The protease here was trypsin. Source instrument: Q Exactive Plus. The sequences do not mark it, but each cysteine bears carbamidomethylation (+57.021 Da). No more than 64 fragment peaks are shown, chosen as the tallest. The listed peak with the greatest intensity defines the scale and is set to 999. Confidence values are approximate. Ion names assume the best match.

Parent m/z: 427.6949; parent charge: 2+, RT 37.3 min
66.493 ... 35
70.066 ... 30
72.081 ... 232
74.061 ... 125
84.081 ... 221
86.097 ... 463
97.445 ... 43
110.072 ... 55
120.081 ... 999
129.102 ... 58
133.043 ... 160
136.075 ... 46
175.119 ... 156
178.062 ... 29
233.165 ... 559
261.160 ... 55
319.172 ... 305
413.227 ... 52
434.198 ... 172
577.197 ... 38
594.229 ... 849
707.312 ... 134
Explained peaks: 86.097 Imm-L/I | 120.081 Imm-F | 133.043 Imm-C(cam) | 175.119 y1 | 233.165 a2 | 261.160 b2 | 319.172 y3 | 434.198 y4 | 577.197 y5-NH3 | 594.229 y5 | 707.312 y6
Suggested sequence: FLCDSGR
Conf.: 0.98
Modifications: only the fixed ones
Elemental formula: C35H55N11O12S
Theoretical neutral mass: 853.3752 Da
Precursor mass error: +0.0 ppm
Measured neutral mass: 853.375 Da